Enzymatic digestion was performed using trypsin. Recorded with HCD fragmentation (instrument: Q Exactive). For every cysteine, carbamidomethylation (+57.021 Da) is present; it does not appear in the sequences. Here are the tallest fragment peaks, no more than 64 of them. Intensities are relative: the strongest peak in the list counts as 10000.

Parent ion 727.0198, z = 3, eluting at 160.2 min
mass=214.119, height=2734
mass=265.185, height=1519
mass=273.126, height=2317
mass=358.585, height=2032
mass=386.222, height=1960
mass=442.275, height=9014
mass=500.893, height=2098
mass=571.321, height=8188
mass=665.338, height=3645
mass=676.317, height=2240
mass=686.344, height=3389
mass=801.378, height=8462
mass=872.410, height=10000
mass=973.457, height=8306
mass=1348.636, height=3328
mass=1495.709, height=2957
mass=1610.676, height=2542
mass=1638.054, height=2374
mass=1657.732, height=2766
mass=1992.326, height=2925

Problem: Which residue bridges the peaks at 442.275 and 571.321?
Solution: The separation is 129.046, consistent with glutamate (E) at residue mass 129.043.

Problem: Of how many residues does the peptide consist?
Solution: It has 19 residues.

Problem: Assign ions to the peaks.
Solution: 442.28: y4 | 571.32: y5 +E | 686.34: y6 +D | 801.38: y7 +D | 872.41: y8 +A | 973.46: y9 +T | 1348.64: y12 +FDI | 1495.71: y13 +F | 273.13: b2 +[+42.0106]-MV | 214.12: VN internal

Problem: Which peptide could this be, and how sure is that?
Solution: [+42.0106]-MVNPTVFFDITADDEPLGR [near certain]

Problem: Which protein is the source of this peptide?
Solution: Peptidyl-prolyl cis-trans isomerase A (Ppia, P17742), residues 1 to 19.